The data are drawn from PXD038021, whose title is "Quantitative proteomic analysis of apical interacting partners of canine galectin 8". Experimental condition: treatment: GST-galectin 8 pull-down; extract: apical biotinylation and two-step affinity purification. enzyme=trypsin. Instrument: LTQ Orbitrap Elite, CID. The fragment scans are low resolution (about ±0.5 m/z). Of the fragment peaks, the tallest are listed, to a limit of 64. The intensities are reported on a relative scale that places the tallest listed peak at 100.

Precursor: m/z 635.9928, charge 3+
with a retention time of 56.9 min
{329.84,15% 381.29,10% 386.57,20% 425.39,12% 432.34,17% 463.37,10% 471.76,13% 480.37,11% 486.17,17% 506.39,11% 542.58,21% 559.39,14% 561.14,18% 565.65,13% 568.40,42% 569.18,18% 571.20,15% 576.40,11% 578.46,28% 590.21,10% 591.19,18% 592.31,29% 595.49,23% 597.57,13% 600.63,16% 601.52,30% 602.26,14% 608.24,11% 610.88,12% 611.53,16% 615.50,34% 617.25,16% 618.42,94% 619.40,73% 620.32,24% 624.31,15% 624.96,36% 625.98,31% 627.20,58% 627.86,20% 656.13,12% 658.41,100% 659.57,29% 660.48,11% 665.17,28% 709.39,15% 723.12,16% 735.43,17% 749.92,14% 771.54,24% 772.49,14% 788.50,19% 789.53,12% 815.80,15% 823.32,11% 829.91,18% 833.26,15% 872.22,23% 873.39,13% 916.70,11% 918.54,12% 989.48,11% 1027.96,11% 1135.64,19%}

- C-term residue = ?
  It is arginine (R).

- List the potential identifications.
  LFDSDPITVM[Oxidation]IPEAVSR, near certain

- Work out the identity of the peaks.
  y4 = 432.34, b4 = 463.37, b10(2+) = 568.40, b11(2+) = 624.96, y6 = 658.41, y6 isotope = 659.57, y12(2+) = 665.17, y7 = 771.54, y7 isotope = 772.49, b7 = 788.50, b7 isotope = 789.53, y8 = 918.54, b10 = 1135.64

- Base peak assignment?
  For m/z 658.41, the assignment is y6: the last 6 residues (PEAVSR), charge 1+.

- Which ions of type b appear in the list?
  b4, b7, b10 and b11.

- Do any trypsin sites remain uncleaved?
  Zero missed sites.

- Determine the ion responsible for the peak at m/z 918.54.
  m/z 918.54 is labelled y8, which refers to the last 8 residues (MIPEAVSR), charge 1+.